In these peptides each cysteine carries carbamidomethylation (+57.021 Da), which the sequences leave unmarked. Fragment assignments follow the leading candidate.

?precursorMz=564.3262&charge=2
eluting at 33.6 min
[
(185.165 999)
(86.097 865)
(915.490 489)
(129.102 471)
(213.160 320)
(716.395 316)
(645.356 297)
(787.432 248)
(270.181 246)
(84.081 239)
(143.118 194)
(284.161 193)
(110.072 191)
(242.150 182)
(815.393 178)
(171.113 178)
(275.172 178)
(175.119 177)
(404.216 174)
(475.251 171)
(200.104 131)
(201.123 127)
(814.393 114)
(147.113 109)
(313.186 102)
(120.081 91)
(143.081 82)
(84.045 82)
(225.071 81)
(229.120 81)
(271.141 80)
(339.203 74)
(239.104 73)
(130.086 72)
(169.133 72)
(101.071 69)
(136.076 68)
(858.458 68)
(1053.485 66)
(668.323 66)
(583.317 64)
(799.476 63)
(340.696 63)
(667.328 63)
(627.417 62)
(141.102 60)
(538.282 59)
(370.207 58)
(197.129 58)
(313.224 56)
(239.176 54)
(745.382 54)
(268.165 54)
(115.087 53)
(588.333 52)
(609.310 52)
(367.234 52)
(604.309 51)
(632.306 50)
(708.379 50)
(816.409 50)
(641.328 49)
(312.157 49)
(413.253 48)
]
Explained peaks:
84.045 → Imm-E-H2O
84.081 → Imm-K-NH3
86.097 → Imm-L/I
115.087 → AA-CO internal
129.102 → y1-H2O
130.086 → y1-NH3
143.081 → AA internal
143.118 → LG-CO internal
147.113 → y1
171.113 → LG internal
185.165 → a2
200.104 → GAA internal
201.123 → y2-NH3
213.160 → b2
242.150 → LGA internal
270.181 → b3
271.141 → GAAA internal
275.172 → y3
313.186 → LGAA internal
404.216 → y4
475.251 → y5
588.333 → y6
645.356 → y7
716.395 → y8
787.432 → y9
915.490 → y11
Best candidate: VLGAAAGLAEGAK (near certain)
Mods: none | Formula: C49H86N14O16 | Calculated monoisotopic mass: 1126.6346 Da | Precursor error: +2.9 ppm | Share of listed intensity explained: 69% | Bond coverage: 10 of 12 | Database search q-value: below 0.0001 | Observed mass: 1126.638 Da

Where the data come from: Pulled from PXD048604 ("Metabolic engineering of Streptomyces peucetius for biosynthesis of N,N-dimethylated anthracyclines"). The sample originates from Streptomyces peucetius subsp. caesius. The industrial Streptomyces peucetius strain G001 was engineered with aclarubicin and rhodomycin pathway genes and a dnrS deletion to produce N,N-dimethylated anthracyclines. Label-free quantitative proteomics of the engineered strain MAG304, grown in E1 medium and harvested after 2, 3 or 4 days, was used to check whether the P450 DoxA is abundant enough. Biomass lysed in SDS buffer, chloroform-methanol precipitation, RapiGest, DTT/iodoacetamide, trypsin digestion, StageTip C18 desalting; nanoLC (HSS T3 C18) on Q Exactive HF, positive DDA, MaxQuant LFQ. The digesting enzyme was trypsin. MS/MS on Q Exactive HF, fragmentation by HCD.